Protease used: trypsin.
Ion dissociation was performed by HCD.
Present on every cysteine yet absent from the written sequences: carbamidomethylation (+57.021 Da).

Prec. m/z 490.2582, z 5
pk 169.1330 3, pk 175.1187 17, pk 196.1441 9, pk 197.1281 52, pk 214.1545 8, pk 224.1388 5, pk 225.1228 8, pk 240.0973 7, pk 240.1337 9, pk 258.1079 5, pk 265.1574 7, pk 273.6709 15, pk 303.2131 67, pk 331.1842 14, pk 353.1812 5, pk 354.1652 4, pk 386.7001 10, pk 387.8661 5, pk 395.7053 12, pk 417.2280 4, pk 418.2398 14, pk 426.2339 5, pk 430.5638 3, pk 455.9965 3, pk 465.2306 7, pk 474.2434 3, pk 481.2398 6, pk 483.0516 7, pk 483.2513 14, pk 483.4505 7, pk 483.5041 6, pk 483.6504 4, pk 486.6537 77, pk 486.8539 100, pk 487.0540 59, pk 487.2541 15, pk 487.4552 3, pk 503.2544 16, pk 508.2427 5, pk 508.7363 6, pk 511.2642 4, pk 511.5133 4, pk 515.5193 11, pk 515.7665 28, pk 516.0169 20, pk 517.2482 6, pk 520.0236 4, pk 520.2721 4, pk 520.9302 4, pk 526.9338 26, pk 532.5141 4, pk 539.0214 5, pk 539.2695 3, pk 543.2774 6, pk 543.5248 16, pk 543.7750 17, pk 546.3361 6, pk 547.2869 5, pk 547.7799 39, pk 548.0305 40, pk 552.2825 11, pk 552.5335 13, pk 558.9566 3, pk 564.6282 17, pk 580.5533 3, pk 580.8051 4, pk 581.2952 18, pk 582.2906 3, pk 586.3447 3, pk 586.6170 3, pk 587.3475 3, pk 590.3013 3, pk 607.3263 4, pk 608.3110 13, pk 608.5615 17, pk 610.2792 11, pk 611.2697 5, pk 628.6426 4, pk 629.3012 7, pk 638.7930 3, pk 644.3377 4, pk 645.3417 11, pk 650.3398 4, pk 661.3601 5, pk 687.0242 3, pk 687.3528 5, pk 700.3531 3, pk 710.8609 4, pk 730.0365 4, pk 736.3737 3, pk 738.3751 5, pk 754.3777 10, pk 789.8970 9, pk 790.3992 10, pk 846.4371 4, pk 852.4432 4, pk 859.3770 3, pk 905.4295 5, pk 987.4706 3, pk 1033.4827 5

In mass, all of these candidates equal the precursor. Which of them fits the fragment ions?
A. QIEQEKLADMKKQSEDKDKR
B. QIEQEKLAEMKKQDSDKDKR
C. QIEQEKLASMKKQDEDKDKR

C
The matched b and y ions number 17 for A, 15 for B and 26 for C.

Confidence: 99%
Marked peaks: y1 (175.1187); a2 (214.1545); b2-H2O (224.1388); b2-NH3 (225.1228); internal-EQ-H2O (240.0973); internal-EQ (258.1079); y4-NH3^2+ (265.1574); y4^2+ (273.6709); y2 (303.2131); y5^2+ (331.1842); b3-H2O (353.1812); b3-NH3 (354.1652); y6-H2O^2+ (386.7001); y9^3+ (387.8661); y6^2+ (395.7053); y3 (418.2398); b7-H2O^2+ (426.2339); y10^3+ (430.5638); y11^3+ (474.2434); b4-H2O (481.2398); prec-H2O^5+ (486.6537); prec-NH3^5+ (486.8539); prec-NH3^5+ M+1 (487.0540); prec-NH3^5+ M+2 (487.2541); prec-NH3^5+ M+3 (487.4552); y12^3+ (503.2544); y8-H2O^2+ (508.2427); y8-NH3^2+ (508.7363); y8^2+ (517.2482); y13^3+ (526.9338); y4 (546.3361); y14^3+ (564.6282); y9^2+ (581.2952); y15^3+ (607.3263); b5-H2O (610.2792); b5-NH3 (611.2697); y5-NH3 (644.3377); y10^2+ (645.3417); y16^3+ (650.3398); y5 (661.3601); y11^2+ (710.8609); b6-H2O (738.3751); y12^2+ (754.3777); y13^2+ (789.8970); y6 (790.3992); y14^2+ (846.4371); b7-NH3 (852.4432); y7 (905.4295); y8 (1033.4827)